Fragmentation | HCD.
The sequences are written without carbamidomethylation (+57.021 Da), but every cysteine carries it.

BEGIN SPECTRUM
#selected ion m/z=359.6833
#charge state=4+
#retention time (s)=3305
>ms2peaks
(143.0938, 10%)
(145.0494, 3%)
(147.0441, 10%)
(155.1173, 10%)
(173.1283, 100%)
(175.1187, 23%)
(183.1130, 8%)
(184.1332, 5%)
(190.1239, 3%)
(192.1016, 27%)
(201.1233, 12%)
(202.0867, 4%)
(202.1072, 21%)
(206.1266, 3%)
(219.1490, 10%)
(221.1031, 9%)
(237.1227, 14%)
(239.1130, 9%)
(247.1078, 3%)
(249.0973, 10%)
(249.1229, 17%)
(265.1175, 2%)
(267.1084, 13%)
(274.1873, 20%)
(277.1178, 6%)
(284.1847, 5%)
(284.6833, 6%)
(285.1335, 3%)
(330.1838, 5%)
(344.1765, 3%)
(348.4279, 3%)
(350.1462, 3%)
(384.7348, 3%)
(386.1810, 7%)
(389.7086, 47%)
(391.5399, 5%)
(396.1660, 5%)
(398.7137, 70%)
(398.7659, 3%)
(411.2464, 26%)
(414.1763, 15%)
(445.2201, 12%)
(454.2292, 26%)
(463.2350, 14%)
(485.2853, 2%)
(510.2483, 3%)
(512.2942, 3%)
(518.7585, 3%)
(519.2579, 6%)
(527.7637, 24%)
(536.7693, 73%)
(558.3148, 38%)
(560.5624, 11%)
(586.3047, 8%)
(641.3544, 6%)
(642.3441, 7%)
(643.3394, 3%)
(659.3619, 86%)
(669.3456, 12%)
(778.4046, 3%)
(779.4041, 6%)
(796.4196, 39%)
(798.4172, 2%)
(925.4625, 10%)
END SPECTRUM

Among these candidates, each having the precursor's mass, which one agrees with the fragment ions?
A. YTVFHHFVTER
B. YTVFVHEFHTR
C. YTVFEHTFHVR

Chosen: C (YTVFEHTFHVR).

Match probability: 99%
What each peak is: 173.1283 -> int. TV-CO, 175.1187 -> y1, 183.1130 -> int. TV-H2O, 201.1233 -> int. TV, 206.1266 -> y3 2+, 221.1031 -> int. HT-H2O, 237.1227 -> a2, 239.1130 -> int. HT, 247.1078 -> b2-H2O, 249.0973 -> int. EH-H2O, 249.1229 -> int. TF, 265.1175 -> b2, 267.1084 -> int. EH, 274.1873 -> y2, 277.1178 -> int. FE, 285.1335 -> int. FH, 330.1838 -> y5 2+, 386.1810 -> int. HTF, 389.7086 -> y6-H2O 2+, 396.1660 -> int. FEH-H2O, 398.7137 -> y6 2+, 411.2464 -> y3, 414.1763 -> int. FEH, 454.2292 -> y7-H2O 2+, 463.2350 -> y7 2+, 527.7637 -> y8-H2O 2+, 536.7693 -> y8 2+, 558.3148 -> y4, 586.3047 -> y9 2+, 641.3544 -> y5-H2O, 659.3619 -> y5, 778.4046 -> y6-H2O, 796.4196 -> y6, 925.4625 -> y7